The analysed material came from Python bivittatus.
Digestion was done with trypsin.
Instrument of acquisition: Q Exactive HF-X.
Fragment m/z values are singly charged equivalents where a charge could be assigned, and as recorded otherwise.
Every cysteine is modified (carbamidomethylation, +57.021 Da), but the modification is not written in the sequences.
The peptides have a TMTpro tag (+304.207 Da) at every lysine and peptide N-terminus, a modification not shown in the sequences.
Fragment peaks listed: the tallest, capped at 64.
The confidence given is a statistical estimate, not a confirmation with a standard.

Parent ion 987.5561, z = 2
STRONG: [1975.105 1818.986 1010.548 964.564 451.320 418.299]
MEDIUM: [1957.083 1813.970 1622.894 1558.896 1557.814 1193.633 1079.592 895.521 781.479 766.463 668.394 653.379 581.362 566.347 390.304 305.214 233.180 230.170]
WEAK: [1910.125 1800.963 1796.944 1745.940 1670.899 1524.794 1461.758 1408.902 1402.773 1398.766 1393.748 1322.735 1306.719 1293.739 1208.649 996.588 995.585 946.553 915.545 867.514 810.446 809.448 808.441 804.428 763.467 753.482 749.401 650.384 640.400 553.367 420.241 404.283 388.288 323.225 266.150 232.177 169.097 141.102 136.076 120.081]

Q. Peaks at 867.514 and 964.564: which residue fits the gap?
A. Taking the difference yields 97.050, in agreement with proline (P), residue mass 97.053.

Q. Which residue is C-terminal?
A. Residue: lysine (K).

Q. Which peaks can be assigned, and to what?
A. 451.320 (y1) | 566.347 (y2) | 653.379 (y3) | 766.463 (y4) | 867.514 (y5) | 964.564 (y6) | 1079.592 (y7) | 1193.633 (y8) | 1306.719 (y9) | 1393.748 (y10) | 418.299 (b1) | 581.362 (b2) | 668.394 (b3) | 781.479 (b4) | 895.521 (b5) | 1010.548 (b6) | 1208.649 (b8) | 946.553 (y6-H2O) | 650.384 (b3-H2O) | 763.467 (b4-H2O) | 390.304 (a1) | 553.367 (a2) | 640.400 (a3) | 753.482 (a4) | 136.076 (Y immonium) | 305.214 (whole tag)

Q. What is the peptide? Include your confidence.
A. {"LYSLNDPTLSDK": "firm, 99%"}

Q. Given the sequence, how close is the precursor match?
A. m/z (calc) = 987.5556; error = +0.5 ppm.

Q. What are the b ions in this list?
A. b1, b2, b3, b4, b5, b6 and b8.